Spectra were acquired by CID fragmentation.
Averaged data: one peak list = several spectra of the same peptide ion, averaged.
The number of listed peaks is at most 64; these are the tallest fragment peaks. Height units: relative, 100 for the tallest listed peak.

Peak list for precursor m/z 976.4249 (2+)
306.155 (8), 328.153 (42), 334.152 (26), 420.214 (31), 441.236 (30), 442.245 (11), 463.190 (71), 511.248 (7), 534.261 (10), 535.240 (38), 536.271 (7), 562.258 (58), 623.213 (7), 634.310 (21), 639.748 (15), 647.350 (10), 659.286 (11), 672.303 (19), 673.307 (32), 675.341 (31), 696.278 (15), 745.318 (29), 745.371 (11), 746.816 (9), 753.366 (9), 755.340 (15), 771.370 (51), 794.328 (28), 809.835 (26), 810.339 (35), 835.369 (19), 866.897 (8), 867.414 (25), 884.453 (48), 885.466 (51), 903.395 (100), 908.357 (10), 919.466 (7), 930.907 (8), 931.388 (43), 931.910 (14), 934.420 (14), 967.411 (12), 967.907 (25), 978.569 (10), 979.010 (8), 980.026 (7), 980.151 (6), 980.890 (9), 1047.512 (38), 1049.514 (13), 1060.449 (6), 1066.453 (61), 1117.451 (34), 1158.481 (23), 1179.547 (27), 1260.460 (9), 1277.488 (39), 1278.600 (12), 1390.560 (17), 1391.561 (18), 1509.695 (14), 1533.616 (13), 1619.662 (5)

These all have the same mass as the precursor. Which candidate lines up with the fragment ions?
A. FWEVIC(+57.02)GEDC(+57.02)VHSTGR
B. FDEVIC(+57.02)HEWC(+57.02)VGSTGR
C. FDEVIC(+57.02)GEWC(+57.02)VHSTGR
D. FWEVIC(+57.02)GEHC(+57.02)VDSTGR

Answer: D
Matched b and y ion counts: 15 for A, 3 for B, 3 for C and 19 for D.

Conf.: 99%
Peaks accounted for:
m/z 306.16: a2
m/z 334.15: b2
m/z 420.21: y4
m/z 463.19: b3
m/z 534.26: a4
m/z 535.24: y5
m/z 562.26: b4
m/z 634.31: y6
m/z 647.35: a5
m/z 675.34: b5
m/z 745.32: y13(2+)
m/z 794.33: y7
m/z 809.84: y14(2+)
m/z 810.34: b13(2+)
m/z 835.37: b6
m/z 931.39: y8
m/z 967.41: precursor-18(2+)
m/z 967.91: precursor-17(2+)
m/z 1060.45: y9
m/z 1117.45: y10
m/z 1158.48: b9
m/z 1260.46: y11-17
m/z 1277.49: y11
m/z 1390.56: y12
m/z 1391.56: y12+i
m/z 1619.66: b13